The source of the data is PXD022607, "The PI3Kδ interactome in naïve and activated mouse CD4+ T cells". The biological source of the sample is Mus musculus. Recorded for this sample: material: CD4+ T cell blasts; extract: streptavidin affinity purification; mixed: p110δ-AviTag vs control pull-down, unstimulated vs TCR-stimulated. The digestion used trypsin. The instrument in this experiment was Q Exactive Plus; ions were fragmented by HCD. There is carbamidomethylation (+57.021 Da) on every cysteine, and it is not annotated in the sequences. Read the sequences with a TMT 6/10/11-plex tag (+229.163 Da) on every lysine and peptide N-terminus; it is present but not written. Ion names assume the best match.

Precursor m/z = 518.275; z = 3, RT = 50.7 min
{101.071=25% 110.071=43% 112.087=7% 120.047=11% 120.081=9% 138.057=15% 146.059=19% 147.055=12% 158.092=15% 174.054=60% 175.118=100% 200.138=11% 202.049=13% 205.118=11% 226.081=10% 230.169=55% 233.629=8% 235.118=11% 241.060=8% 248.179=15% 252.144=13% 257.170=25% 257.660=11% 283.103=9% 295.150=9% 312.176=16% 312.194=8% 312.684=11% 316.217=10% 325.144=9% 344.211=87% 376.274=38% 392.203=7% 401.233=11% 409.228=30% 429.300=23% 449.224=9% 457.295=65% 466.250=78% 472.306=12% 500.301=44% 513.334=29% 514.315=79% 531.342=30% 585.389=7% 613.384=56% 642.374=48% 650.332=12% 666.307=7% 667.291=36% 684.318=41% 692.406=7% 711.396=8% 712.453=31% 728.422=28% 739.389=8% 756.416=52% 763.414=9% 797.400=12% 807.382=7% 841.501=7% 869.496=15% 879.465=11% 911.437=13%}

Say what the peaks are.
175.118 is y_1, 312.176 is y_2, 409.228 is y_3, 205.118 is y_3++, 466.250 is y_4, 233.629 is y_4++, 684.318 is y_5, 797.400 is y_6, 911.437 is y_7, 344.211 is b_1, 457.295 is b_2, 514.315 is b_3, 642.374 is b_4, 756.416 is b_5, 869.496 is b_6, 158.092 is y_1-NH3, 295.150 is y_2-NH3, 392.203 is y_3-NH3, 449.224 is y_4-NH3, 667.291 is y_5-NH3, 739.389 is b_5-NH3, 316.217 is a_1, 429.300 is a_2, 728.422 is a_5, 841.501 is a_6, 235.118 is int. PH, 101.071 is immonium Q, 110.071 is immonium H, 112.087 is immonium R-NH3, 230.169 is tag ion

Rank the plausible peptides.
NLGQNLW(+31.99)GPHR (90%)

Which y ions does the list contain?
y1, y2, y3, y4, y5, y6 and y7.

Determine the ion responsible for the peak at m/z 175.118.
The identity of the m/z 175.118 peak is y_1: the last residue (R), charge 1+.

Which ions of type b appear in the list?
b1, b2, b3, b4, b5 and b6.

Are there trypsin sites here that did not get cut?
Count: 0.